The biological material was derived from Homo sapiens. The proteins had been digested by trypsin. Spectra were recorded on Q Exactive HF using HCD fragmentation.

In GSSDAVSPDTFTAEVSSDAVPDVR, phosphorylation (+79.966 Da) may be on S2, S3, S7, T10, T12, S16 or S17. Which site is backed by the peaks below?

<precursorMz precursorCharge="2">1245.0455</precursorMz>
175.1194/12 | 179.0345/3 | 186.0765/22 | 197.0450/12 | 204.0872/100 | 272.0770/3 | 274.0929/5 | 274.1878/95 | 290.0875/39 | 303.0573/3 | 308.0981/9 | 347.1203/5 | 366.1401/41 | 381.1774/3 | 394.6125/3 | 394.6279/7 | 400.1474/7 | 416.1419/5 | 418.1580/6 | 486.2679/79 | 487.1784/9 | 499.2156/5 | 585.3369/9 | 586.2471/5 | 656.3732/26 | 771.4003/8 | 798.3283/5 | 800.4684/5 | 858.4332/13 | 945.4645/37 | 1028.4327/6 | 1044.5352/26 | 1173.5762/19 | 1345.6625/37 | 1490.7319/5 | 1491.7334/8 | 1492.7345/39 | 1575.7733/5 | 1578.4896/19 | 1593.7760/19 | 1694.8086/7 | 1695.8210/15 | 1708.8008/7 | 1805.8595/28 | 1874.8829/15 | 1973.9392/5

The ions y15 at 1593.7760, y16 at 1708.8008 and y17 at 1805.8595 fit S7 and not T10. A modification at S7 accounts for b4 at 347.1203 and b5 at 418.1580, whereas one at S3 does not. Ion evidence (b4 at 347.1203 and b5 at 418.1580) fits S7, not S2. It sits on S7: GSSDAVS[+79.9663]PDTFTAEVSSDAVPDVR.

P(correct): 0.99
Peak assignments: 175.1194 is y1 | 274.1878 is y2 | 347.1203 is b4 | 400.1474 is b5-H2O | 418.1580 is b5 | 486.2679 is y4 | 499.2156 is b6-H2O | 585.3369 is y5 | 586.2471 is b7-H3PO4 | 656.3732 is y6 | 771.4003 is y7 | 798.3283 is b9-H3PO4 | 858.4332 is y8 | 945.4645 is y9 | 1044.5352 is y10 | 1173.5762 is y11 | 1345.6625 is y13 | 1492.7345 is y14 | 1575.7733 is y15-H2O | 1593.7760 is y15 | 1708.8008 is y16 | 1805.8595 is y17 | 1874.8829 is y18-H3PO4 | 1973.9392 is y19-H3PO4